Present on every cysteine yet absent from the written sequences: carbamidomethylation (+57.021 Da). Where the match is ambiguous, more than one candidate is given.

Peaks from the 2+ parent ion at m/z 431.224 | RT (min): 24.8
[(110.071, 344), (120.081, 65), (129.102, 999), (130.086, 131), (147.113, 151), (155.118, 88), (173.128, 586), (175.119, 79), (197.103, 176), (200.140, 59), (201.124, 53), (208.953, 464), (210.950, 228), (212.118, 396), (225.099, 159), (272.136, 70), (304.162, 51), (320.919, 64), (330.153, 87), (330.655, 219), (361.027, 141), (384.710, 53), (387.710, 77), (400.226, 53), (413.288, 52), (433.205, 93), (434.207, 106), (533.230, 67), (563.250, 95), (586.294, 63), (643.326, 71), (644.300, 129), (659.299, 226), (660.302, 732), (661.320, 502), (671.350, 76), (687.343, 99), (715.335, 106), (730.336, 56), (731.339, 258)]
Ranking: {"SIDRNEK": "near certain"}
Modifications: none; Molecular formula: C34H60N12O14; Monoisotopic mass: 860.4352 Da; Cleavages seen: 4 of 6; Neutral mass: 860.433 Da
Explained peaks: 129.102 y1-H2O | 130.086 y1-NH3 | 147.113 y1 | 173.128 a2 | 201.124 b2 | 387.710 y6²⁺ | 586.294 b5 | 644.300 y5-NH3 | 661.320 y5 | 687.343 a6 | 715.335 b6

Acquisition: Cleaved with trypsin. Fragment spectra were generated by HCD and measured on Orbitrap Exploris 480.